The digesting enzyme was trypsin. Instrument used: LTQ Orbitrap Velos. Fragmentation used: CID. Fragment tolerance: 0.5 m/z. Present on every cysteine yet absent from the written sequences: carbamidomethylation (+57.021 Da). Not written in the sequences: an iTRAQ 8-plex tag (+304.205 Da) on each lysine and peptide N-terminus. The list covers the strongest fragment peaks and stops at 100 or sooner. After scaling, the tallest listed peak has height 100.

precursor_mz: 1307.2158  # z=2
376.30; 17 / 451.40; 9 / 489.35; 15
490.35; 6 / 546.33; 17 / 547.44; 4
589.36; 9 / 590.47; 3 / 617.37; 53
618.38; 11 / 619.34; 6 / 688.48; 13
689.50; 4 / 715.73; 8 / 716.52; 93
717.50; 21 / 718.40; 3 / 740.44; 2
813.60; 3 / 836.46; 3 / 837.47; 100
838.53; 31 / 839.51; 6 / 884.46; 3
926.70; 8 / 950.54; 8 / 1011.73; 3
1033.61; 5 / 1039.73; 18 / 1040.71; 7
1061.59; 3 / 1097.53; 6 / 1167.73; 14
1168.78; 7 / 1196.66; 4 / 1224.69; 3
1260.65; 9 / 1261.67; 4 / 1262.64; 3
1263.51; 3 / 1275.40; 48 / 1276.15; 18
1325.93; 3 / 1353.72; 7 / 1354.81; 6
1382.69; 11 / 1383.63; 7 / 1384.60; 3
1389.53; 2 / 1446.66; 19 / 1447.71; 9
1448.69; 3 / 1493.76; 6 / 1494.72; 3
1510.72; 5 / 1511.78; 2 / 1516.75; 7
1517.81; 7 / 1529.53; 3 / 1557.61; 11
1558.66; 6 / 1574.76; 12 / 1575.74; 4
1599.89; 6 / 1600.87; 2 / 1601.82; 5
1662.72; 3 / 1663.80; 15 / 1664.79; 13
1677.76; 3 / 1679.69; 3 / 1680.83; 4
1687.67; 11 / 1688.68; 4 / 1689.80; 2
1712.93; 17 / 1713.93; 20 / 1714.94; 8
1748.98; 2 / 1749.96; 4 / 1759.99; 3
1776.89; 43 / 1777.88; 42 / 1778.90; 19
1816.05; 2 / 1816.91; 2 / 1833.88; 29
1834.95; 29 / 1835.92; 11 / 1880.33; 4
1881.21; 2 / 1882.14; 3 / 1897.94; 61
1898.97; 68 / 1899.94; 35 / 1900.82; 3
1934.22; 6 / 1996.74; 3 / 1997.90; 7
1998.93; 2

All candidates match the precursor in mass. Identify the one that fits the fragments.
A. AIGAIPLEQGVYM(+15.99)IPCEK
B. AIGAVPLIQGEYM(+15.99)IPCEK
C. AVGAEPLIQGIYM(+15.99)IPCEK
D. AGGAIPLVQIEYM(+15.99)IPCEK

It is B, AIGAVPLIQGEYM(+15.99)IPCEK. Counting the matched b and y ions gives 15 for A, 26 for B, 15 for C and 15 for D.

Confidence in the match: 99%
Peak assignments: 451.40 y1, 740.44 y3, 837.47 y4, 950.54 y5, 1097.53 y6, 1260.65 y7, 1389.53 y8, 1446.66 y9, 1574.76 y10, 1687.67 y11, 1897.94 y13, 376.30 b1, 489.35 b2, 546.33 b3, 617.37 b4, 716.52 b5, 813.60 b6, 926.70 b7, 1039.73 b8, 1167.73 b9, 1224.69 b10, 1353.72 b11, 1516.75 b12, 1663.80 b13, 1776.89 b14, 1557.61 y10-NH3, 1759.99 b14-NH3, 589.36 a4, 688.48 a5, 1011.73 a8, 1748.98 a14, 490.35 b2 isotope, 547.44 b3 isotope, 618.38 b4 isotope, 717.50 b5 isotope, 838.53 y4 isotope, 1040.71 b8 isotope, 1168.78 b9 isotope, 1261.67 y7 isotope, 1354.81 b11 isotope, 1447.71 y9 isotope, 1517.81 b12 isotope, 1558.66 y10-NH3 isotope, 1575.74 y10 isotope, 1664.79 b13 isotope, 1688.68 y11 isotope, 1777.88 b14 isotope, 1898.97 y13 isotope